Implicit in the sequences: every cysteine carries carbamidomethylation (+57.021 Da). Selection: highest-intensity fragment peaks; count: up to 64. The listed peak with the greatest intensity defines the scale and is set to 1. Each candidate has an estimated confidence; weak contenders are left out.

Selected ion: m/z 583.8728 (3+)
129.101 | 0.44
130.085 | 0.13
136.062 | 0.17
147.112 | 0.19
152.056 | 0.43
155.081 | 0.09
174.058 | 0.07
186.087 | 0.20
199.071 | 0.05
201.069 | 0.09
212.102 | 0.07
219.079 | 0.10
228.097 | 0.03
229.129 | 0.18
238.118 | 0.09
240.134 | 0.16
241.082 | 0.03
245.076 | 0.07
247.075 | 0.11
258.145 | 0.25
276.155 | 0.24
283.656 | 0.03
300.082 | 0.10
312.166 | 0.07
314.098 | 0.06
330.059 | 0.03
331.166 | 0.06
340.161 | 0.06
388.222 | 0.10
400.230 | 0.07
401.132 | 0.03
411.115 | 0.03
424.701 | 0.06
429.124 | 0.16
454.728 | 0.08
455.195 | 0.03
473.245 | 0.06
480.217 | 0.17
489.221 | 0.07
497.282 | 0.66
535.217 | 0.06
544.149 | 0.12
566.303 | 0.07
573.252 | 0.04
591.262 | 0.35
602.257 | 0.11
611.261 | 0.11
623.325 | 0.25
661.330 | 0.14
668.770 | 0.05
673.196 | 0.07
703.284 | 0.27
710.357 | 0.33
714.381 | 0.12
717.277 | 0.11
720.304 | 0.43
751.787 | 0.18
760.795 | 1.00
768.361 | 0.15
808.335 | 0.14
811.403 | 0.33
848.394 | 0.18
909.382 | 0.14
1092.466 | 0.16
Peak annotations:
* 129.10 = y1-H2O
* 130.09 = y1-NH3
* 147.11 = y1
* 219.08 = a2
* 245.08 = int DE
* 247.08 = b2
* 258.15 = y2-H2O
* 276.16 = y2
* 424.70 = y7^2
* 480.22 = y8-H2O^2
* 489.22 = y8^2
* 573.25 = y5-H2O
* 591.26 = y5
* 602.26 = y10-H2O^2
* 611.26 = y10^2
* 668.77 = y11^2
* 703.28 = y6-NH3
* 720.30 = y6
* 760.80 = y13-H3PO4^2
* 848.39 = y7
* 1092.47 = y9
Ranking: {"MDS[+79.9663]DEDEKEGEEEK": "99%"}
Mods: phosphorylation on S3
Formula: C64H101N16O37PS
Precursor error: -0.4 ppm
Intensity explained: 45%
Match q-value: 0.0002
Species: Homo sapiens
Precursor neutral mass: 1748.597 Da
Stretches of unproven order: M1-D2, G10-E12

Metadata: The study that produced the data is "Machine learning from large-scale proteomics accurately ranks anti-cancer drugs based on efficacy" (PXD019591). Biological source: Homo sapiens. Experimental condition: material: cancer cell line. The peptides result from digestion with trypsin. Data acquired on Q Exactive Plus.